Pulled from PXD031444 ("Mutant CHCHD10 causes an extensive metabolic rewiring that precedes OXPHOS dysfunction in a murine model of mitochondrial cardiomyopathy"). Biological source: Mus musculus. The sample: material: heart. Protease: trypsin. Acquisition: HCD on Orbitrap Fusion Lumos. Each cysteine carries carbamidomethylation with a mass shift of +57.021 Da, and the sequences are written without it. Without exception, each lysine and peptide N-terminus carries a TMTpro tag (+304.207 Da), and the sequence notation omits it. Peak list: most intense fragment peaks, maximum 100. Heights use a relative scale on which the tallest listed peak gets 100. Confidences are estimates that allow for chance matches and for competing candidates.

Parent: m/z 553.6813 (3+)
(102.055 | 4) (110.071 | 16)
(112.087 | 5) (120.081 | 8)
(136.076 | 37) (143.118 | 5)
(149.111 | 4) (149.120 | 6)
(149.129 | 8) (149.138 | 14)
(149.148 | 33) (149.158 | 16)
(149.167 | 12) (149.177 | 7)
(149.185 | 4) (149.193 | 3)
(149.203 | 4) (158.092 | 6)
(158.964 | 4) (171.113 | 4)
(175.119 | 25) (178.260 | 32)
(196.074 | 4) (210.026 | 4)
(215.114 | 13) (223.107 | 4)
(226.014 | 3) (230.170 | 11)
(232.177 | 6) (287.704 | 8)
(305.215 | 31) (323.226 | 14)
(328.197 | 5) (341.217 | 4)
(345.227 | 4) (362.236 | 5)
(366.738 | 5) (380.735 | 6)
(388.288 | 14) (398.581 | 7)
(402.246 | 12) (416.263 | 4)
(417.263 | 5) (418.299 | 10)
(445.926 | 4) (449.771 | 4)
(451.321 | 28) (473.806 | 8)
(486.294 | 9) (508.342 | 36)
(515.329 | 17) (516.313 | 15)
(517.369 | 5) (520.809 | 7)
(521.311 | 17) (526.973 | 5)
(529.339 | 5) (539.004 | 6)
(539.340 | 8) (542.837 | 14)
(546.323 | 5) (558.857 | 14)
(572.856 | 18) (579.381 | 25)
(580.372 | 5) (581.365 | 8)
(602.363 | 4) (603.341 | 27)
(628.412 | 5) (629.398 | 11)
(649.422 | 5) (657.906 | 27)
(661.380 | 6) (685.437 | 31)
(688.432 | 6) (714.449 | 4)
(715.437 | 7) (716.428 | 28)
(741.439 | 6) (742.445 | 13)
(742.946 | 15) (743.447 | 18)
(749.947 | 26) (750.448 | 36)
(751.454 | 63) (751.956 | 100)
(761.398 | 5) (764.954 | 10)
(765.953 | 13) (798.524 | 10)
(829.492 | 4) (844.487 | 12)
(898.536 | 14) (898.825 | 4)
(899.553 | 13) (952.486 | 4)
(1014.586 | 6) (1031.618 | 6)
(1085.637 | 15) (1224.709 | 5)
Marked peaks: 102.06 = Imm-E | 112.09 = Imm-R-17 | 158.09 = y1-17 | 175.12 = y1 | 215.11 = y2-17 | 287.70 = b2^2 | 305.22 = whole tag | 328.20 = y3-17 | 341.22 = int. GIIG | 345.23 = y3 | 380.74 = b4^2 | 402.25 = y4 | 418.30 = b1 | 515.33 = y5 | 516.31 = b7^2 | 572.86 = b8^2 | 628.41 = y6 | 629.40 = b9^2 | 657.91 = b10^2 | 685.44 = y7 | 714.45 = b11^2 | 798.52 = y8 | 844.49 = b5-17 | 1014.59 = b7-17 | 1031.62 = b7 | 1085.64 = y11 | 1224.71 = y12-17
Rank 1: IRGETLGIIGLGR (99%)
Modifications: only the fixed ones | Calculated mass: 1658.0164 Da | Matched intensity: 25% | Protein match: C-terminal-binding protein 1 (Ctbp1, O88712) | Species: Mus musculus